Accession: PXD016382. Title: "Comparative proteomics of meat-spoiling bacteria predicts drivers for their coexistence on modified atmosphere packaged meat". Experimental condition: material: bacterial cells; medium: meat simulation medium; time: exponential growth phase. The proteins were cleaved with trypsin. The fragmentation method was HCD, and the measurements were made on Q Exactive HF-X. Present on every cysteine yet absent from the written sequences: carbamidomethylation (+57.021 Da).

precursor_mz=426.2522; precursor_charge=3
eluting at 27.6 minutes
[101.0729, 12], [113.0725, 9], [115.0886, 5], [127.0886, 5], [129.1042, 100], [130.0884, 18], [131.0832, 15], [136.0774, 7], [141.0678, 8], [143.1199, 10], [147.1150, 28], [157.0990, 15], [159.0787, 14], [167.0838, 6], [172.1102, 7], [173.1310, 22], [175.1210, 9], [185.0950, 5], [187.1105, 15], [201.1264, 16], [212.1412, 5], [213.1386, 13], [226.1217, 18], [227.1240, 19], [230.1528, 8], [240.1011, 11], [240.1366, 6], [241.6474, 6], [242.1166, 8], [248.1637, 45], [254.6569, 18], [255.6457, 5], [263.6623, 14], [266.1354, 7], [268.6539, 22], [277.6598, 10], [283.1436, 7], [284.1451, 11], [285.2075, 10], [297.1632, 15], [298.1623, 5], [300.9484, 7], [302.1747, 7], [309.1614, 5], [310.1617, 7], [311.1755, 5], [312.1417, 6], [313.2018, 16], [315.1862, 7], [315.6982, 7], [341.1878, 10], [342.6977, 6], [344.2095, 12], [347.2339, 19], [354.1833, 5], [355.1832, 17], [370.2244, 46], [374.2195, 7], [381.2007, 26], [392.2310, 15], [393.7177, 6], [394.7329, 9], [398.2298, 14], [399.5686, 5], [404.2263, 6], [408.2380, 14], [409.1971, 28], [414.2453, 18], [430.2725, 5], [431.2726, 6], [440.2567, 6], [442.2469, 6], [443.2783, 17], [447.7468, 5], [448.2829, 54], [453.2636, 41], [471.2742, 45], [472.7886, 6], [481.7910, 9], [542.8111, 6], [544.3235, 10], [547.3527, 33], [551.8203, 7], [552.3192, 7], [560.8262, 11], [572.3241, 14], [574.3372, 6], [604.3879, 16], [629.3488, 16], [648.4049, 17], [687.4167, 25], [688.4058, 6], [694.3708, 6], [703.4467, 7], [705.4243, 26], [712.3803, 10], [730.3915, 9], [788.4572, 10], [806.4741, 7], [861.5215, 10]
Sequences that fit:
1. RGVGTTGTVTVTK (confidence 0.99)
Chemical formula: C53H97N17O19
Calculated monoisotopic mass: 1275.7147 Da
Precursor error: +15.7 ppm
Share of listed intensity explained: 50%
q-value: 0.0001
Protein's organism: Brochothrix thermosphacta
Observed mass: 1275.735 Da
Residues whose order the peaks leave open: G2-V3
Ion assignments:
147.1150 y1
248.1637 y2
347.2339 y3
448.2829 y4
547.3527 y5
648.4049 y6
705.4243 y7
806.4741 y8
560.8262 y12++
374.2195 y12+++
313.2018 b3
370.2244 b4
471.2742 b5
572.3241 b6
629.3488 b7
730.3915 b8
129.1042 y1-H2O
130.0884 y1-NH3
230.1528 y2-H2O
430.2725 y4-H2O
315.6982 y6-H2O++
687.4167 y7-H2O
344.2095 y7-H2O++
788.4572 y8-H2O
394.7329 y8-H2O++
551.8203 y12-H2O++
453.2636 b5-H2O
277.6598 b6-H2O++
712.3803 b8-H2O
285.2075 a3
443.2783 a5
302.1747 internal TVT
552.3192 y12-H2O++ M+1